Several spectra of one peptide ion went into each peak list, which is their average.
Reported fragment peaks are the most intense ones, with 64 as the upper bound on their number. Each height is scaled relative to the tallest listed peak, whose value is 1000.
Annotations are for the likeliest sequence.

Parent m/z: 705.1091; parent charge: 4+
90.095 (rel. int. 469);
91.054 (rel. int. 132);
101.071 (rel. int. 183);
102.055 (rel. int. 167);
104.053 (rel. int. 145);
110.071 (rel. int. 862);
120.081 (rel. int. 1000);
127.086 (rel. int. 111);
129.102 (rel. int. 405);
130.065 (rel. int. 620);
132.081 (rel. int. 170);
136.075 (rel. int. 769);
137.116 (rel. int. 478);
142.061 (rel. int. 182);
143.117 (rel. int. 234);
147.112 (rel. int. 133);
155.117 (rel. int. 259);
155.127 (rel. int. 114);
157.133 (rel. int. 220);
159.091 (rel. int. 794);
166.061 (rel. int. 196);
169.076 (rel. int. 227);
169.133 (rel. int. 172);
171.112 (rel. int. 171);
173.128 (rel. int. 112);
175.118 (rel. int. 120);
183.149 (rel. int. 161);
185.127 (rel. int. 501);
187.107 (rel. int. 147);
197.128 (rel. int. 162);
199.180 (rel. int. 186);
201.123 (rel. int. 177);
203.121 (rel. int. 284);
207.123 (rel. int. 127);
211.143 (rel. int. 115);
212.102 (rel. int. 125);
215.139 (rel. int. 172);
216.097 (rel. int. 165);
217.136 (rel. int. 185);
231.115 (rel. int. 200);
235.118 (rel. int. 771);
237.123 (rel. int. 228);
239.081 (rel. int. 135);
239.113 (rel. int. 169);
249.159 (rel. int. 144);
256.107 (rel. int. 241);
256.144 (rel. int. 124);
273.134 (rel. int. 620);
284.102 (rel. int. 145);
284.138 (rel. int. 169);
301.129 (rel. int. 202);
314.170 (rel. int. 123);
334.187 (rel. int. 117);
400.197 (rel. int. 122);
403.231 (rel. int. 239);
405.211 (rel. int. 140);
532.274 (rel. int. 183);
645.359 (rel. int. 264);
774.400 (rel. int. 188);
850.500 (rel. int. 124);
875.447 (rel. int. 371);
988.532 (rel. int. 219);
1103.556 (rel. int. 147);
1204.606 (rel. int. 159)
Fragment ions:
185.127  y1
403.231  y3
532.274  y4
645.359  y5
774.400  y6
875.447  y7
988.532  y8
1103.556  y9
1204.606  y10
301.129  b2
400.197  b3
284.102  b2-NH3
273.134  a2
314.170  int LEA
334.187  int PHV
102.055  immonium E
104.053  immonium M
110.071  immonium H
120.081  immonium F
159.091  immonium W
Possible identities:
1) NWVMIPHVTHFDK[Label:13C(6)15N(2)]TDITELEAFR[Label:13C(6)15N(4)] | high, 99%
Monoisotopic mass: 2816.4075 Da | Bonds covered: 11 of 22 | Source protein: Dihydrolipoyllysine-residue acetyltransferase component of pyruvate dehydrogenase complex (aceF, P06959) | Protein positions: 419-441 | Organism: Escherichia coli

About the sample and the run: Derived from Escherichia coli. The technique used to fragment the peptides was HCD.